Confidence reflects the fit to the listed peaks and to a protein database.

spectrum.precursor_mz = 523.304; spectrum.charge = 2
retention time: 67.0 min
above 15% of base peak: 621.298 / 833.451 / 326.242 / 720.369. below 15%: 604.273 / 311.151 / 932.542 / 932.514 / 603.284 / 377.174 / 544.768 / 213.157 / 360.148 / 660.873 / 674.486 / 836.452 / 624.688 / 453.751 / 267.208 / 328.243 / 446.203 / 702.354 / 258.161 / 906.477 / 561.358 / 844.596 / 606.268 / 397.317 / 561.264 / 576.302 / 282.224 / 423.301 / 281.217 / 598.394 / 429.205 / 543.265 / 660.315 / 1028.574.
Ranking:
* IVLVPFSDR (99%)
Mods: none; Bonds covered: 5 of 8; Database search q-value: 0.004; Observed mass: 1044.593 Da
Labelled peaks: {"621.298": "y5", "833.451": "y7", "326.242": "b3", "720.369": "y6", "604.273": "y5-NH3", "311.151": "y5(2+)", "932.514": "y8", "603.284": "y5-H2O", "377.174": "y3", "213.157": "b2", "360.148": "y3-NH3", "702.354": "y6-H2O"}

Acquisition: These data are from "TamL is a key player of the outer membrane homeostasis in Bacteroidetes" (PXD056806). The sample analysed here came from Flavobacterium johnsoniae. Sample conditions: medium: CYE medium. Cleaved with trypsin. MS instrument: timsTOF Pro.